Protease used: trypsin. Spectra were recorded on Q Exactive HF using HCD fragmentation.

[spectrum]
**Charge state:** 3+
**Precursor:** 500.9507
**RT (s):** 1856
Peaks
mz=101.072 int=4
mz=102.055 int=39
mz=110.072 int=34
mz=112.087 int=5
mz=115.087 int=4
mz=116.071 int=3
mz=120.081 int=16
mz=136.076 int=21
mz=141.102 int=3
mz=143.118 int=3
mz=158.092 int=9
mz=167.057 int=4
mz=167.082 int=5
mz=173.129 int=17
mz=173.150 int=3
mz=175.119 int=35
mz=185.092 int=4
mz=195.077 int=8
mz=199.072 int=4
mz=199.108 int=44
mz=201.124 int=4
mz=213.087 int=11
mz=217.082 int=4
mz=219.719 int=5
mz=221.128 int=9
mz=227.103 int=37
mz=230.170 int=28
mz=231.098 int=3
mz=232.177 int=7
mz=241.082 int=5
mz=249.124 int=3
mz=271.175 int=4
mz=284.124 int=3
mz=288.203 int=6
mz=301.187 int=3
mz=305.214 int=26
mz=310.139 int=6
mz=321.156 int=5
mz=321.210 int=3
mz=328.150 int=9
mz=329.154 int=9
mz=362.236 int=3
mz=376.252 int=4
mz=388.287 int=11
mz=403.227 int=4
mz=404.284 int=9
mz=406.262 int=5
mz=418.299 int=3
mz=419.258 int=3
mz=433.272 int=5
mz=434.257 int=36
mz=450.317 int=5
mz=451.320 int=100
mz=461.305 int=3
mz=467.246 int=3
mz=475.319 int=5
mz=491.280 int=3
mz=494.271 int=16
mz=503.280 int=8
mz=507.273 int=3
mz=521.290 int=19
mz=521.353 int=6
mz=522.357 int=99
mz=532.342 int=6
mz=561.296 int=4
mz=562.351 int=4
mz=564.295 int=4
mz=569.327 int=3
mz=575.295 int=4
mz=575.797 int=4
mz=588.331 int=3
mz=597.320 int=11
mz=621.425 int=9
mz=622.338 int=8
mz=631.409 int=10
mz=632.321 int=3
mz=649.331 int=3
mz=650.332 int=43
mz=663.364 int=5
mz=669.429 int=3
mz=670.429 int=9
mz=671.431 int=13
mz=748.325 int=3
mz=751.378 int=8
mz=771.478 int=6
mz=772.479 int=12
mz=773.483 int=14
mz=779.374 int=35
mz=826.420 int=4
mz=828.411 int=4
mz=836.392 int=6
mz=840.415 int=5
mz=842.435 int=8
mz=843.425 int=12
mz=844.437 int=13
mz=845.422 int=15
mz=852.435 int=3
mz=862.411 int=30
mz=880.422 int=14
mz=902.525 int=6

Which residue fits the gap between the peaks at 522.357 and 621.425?
The distance between the peaks is 99.068, which fits the residue mass of valine (V), 99.068.

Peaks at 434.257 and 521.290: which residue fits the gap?
Peak-to-peak difference 87.033; matches serine (S), residue mass 87.032.

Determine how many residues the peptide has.
Number of residues: 8.

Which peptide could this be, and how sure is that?
(+304.21)-ESEETVAK(+304.21)
Probability correct: 99%
Competing matches: none found

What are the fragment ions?
* 451.320 = y1
* 522.357 = y2
* 621.425 = y3
* 434.257 = b1
* 521.290 = b2
* 650.332 = b3
* 779.374 = b4
* 880.422 = b5
* 503.280 = b2-H2O
* 632.321 = b3-H2O
* 862.411 = b5-H2O
* 406.262 = a1
* 622.338 = a3
* 751.378 = a4
* 102.055 = imm E
* 305.214 = intact tag

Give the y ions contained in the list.
y1, y2 and y3.

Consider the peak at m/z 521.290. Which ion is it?
m/z 521.290 is due to b2, that is, the first 2 residues (ES), charge 1+.

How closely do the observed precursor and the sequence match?
The theoretical m/z is 500.9516, which gives an error of -1.7 ppm.